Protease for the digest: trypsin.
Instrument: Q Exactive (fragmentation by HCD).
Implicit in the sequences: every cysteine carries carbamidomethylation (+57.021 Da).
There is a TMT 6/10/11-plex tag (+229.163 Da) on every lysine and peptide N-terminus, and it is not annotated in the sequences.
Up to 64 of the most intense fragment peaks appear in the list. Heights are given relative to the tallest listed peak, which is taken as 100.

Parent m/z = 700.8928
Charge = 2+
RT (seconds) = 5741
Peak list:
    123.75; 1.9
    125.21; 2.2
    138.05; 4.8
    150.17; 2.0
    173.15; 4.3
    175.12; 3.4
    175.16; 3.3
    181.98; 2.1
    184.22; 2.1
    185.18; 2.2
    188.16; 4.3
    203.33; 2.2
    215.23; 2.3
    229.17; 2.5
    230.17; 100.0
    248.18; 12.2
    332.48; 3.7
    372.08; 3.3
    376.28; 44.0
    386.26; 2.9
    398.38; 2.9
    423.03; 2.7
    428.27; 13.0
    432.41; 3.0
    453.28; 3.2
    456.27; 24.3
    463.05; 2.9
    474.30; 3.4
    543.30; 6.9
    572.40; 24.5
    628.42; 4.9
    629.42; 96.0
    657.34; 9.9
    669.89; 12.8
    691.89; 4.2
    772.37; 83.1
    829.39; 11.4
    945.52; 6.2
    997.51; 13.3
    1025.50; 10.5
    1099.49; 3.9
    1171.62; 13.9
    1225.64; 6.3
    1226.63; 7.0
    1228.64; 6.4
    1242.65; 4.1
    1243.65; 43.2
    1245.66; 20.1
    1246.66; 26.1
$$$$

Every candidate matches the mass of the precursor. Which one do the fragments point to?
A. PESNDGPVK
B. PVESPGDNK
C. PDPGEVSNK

PESNDGPVK, choice A.

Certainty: 0.99
Interpreted peaks:
ion	m/z
cleaved tag	230.17
y4	629.42
b5	772.37
y1	376.28
y3	572.40
b2	456.27
a8	997.51
a2	428.27
b6	829.39
b8	1025.50
b4	657.34
b3	543.30
y7	945.52
parent-H2O 2+	691.89